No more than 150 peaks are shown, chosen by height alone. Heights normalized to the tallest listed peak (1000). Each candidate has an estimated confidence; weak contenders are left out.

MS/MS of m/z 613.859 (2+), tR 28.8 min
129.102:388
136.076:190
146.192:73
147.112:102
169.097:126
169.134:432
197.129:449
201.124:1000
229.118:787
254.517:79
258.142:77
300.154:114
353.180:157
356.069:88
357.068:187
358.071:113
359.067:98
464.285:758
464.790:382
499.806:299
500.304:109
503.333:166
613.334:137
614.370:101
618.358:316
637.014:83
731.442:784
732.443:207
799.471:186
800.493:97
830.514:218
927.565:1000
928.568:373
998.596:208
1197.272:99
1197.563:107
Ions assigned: 129.102 (y1-H2O) | 147.112 (y1) | 169.097 (int AP) | 169.134 (int PV-CO) | 197.129 (int PV) | 201.124 (a2) | 229.118 (b2) | 300.154 (b3) | 464.285 (y8++) | 464.790 (y8++ 13C) | 499.806 (y9++) | 500.304 (y9++ 13C) | 503.333 (y4) | 618.358 (y5) | 731.442 (y6) | 732.443 (y6 13C) | 830.514 (y7) | 927.565 (y8) | 928.568 (y8 13C) | 998.596 (y9)
Peptide: DIAPVIDVTRK
Match probability: 0.99
Chemical formula: C54H95N15O17 | Share of listed intensity explained: 81% | Bond coverage: 7 of 10 | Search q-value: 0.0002 | Precursor neutral mass: 1225.703 Da

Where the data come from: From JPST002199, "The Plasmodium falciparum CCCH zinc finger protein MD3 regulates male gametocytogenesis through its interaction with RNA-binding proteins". The proteins had been digested by trypsin. The spectra were recorded with HCD fragmentation.